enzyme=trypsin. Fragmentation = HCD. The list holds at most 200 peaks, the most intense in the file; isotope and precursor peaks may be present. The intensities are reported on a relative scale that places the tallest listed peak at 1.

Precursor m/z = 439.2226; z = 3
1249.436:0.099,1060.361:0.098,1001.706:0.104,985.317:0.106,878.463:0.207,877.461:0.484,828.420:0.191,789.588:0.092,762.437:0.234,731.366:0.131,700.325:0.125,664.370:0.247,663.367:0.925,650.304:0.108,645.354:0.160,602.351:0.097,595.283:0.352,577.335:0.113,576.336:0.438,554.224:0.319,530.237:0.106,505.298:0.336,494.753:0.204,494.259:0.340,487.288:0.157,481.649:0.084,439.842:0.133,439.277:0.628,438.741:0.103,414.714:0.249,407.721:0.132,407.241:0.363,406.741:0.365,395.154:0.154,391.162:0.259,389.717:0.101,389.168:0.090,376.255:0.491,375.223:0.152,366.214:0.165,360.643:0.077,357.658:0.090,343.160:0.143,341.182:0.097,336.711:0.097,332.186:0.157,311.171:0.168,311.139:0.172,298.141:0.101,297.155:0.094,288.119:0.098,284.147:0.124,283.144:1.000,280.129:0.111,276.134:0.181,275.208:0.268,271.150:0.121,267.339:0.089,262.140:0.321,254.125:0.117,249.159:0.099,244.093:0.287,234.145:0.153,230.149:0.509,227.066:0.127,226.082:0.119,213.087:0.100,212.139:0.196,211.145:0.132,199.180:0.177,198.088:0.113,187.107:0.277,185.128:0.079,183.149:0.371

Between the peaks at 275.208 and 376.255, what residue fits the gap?
Gap: 101.047 | Match: threonine (T) | Residue mass: 101.048

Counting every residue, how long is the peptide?
11 residues in total.

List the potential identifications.
YFQDVSAETKK
Assignment confidence: very strong
Not ruled out: none found

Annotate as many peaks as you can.
y2+ +KK = 275.208 | y3+ +T = 376.255 | y4+ +E = 505.298 | y5+ +A = 576.336 | y6+ +S = 663.367 | y6++ = 332.186 | y7+ +V = 762.437 | y8+ +D = 877.461 | b2+ +YF = 311.139 | b4+ +QD = 554.224 | y4-H2O+ = 487.288 | y6-H2O+ = 645.354 | y9-H2O++ = 494.259 | y9-NH3++ = 494.753 | a2+ = 283.144 | int(VS) = 187.107 | int(TK-H2O) = 212.139 | int(TK) = 230.149 | int(QD) = 244.093 | int(FQ) = 276.134 | int(SAE) = 288.119 | int(QDV) = 343.160 | int(SAET) = 389.168 | int(FQD) = 391.162 | a2+ iso1 = 284.147 | y5+ iso1 = 577.335 | y6+ iso1 = 664.370 | y8+ iso1 = 878.463